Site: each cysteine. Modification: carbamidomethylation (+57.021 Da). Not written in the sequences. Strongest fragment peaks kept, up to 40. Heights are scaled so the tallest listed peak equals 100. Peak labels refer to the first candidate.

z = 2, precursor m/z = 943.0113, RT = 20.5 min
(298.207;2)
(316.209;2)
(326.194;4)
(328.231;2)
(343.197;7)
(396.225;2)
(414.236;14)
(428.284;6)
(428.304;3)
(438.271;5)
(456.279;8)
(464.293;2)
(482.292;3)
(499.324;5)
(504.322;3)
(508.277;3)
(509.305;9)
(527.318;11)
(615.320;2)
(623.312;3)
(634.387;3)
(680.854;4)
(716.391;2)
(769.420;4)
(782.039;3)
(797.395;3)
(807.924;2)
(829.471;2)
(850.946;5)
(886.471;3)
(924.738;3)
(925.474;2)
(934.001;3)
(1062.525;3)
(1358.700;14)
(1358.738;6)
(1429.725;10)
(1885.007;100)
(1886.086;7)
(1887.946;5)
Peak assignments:
  769.420 y6+
  1358.700 y11+
  1429.725 y12+ +A
  850.946 y15++ +SAL
  886.471 y16++ +A
  343.197 b4+
  456.279 b5+ +L
  527.318 b6+ +A
  438.271 b5-H2O+
  509.305 b6-H2O+
  428.284 a5+
  499.324 a6+
  934.001 parent-H2O++
  1885.007 parent+
Candidates:
1. LASALAPSIYEHEDIKK, 0.90
Modified residues: none
Formula: C85H137N21O27
Calculated monoisotopic mass: 1883.9993 Da
Error: +4.6 ppm
Backbone bonds with an ion: 6 of 16
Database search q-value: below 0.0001
Source protein: DNA replication licensing factor MCM4 (Mcm4, P49717)
Precursor neutral mass: 1884.008 Da
Order not fixed by the main ion series: S3-A4, P7-E11, H12-K17

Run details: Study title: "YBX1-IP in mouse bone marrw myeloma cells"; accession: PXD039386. The sample material stems from Mus musculus. Experimental condition: material: bone marrow myeloma cells; treatment: immunoprecipitation with anti-YBX1 antibody; extract: YBX1 immunoprecipitate, in-gel trypsin digest. The proteins were cleaved with trypsin. MS/MS on Q Exactive HF, fragmentation by CID.